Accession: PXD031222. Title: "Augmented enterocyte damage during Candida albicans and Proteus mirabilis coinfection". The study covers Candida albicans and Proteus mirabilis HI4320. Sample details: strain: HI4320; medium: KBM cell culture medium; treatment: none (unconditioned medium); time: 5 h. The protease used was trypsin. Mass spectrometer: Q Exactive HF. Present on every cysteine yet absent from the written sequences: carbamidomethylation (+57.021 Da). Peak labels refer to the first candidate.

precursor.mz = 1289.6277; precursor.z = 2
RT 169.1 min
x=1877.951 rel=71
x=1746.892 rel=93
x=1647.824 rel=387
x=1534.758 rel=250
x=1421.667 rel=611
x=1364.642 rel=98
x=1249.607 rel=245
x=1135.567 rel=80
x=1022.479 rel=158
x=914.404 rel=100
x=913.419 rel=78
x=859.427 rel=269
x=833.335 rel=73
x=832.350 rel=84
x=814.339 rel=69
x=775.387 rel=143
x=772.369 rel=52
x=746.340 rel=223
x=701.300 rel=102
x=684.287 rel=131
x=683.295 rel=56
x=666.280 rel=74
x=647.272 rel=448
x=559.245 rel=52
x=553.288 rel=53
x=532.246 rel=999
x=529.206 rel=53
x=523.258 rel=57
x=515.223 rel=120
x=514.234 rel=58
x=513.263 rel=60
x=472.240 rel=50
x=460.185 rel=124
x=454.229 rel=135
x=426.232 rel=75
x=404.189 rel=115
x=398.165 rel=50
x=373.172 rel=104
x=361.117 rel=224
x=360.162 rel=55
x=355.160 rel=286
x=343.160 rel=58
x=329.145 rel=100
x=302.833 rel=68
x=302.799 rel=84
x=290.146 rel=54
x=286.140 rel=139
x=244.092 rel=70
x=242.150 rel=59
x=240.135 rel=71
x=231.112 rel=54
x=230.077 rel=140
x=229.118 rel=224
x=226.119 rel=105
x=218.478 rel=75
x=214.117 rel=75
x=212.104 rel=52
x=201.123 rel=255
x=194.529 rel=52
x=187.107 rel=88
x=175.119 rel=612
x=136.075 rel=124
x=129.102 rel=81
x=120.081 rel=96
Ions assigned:
y1 +R 175.119
y2 +D 290.146
y3 +N 404.189
y4 +Q 532.246
y5 +D 647.272
y6 +V 746.340
y7 +L 859.427
y8 +Y 1022.479
y9 +L 1135.567
y10 +N 1249.607
y11 +D 1364.642
y12 +G 1421.667
y13 +L 1534.758
y14 +L 1647.824
y15 +V 1746.892
y16 +M 1877.951
b2 +DL 229.118
b3 +G 286.140
b4 +S 373.172
b5 +V 472.240
b8 +NDM 832.350
y4-H2O 514.234
y4-NH3 515.223
b4-H2O 355.160
b5-H2O 454.229
b7-H2O 683.295
b7-NH3 684.287
b8-H2O 814.339
a2 201.123
internal-SV 187.107
internal-VN 214.117
internal-ND 230.077
internal-DQ 244.092
internal-VND 329.145
internal-DNL 343.160
internal-NDM 361.117
internal-VNDM 460.185
immonium Y 136.075
Best hit: DLGSVNDMVLLGDNLYLVDQNDR (99%)
Molecular formula: C109H176N30O40S; Mass error: +1.1 ppm; Intensity explained: 80%; Backbone bonds with an ion: 20 of 22; Source protein: Outer membrane protein assembly factor BamB (bamB, B4EZT0); Precursor neutral mass: 2577.241 Da